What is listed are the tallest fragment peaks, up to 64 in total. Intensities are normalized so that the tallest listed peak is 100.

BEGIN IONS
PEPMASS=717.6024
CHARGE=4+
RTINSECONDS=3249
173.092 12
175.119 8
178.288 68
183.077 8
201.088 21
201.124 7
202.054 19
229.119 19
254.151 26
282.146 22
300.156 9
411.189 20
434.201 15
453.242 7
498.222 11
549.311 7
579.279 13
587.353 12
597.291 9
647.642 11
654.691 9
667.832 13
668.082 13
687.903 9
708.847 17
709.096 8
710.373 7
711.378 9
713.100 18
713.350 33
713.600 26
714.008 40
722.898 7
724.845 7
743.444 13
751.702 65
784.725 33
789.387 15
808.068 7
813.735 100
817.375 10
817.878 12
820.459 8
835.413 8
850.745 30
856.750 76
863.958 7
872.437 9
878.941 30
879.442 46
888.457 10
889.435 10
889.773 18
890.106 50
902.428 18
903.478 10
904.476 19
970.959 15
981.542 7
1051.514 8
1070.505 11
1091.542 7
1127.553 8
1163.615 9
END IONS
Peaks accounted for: a2 = 173.092 | y1 = 175.119 | b2-H2O = 183.077 | b2 = 201.088 | int(VE-CO) = 201.124 | int(VE) = 229.119 | b3-H2O = 282.146 | b3 = 300.156 | b4-H2O = 411.189 | y4 = 434.201 | b5-H2O = 498.222 | b6-H2O = 597.291 | y18³⁺ = 647.642 | b7-H2O = 710.373 | precursor-H2O⁴⁺ = 713.100 | precursor-NH3⁴⁺ = 713.350 | precursor-NH3⁴⁺ 13C = 713.600 | y20³⁺ = 714.008 | y21³⁺ = 751.702 | y22³⁺ = 784.725 | y8 = 789.387 | y23³⁺ = 813.735 | y15²⁺ = 817.375 | y15²⁺ 13C = 817.878 | y24³⁺ = 856.750 | y9 = 888.457 | y25³⁺ = 889.773 | y25³⁺ 13C = 890.106 | y17²⁺ = 902.428 | y18²⁺ = 970.959 | y10 = 1051.514 | y20²⁺ = 1070.505
Likeliest peptide: EAVESVLAQHGLADC[Carbamidomethyl]VHYVGQAVSGDR
Conf.: 99%
Not ruled out: n/a
PTMs: carbamidomethylation on C15
Calculated monoisotopic mass: 2866.3668 Da
Precursor mass error: +4.8 ppm
Share of listed intensity explained: 61%
Bonds covered: 14 of 26
From protein: Phosphoribosylformylglycinamidine synthase (purL, Q8XA46)
Position in protein: 937-963
Organism: Escherichia coli
Neutral mass: 2866.380 Da

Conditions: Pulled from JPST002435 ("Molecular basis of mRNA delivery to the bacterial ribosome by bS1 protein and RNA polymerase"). Origin (species): Escherichia coli. Proteins were cut into peptides with trypsin. Instrument = Orbitrap Fusion Lumos; fragmentation = HCD.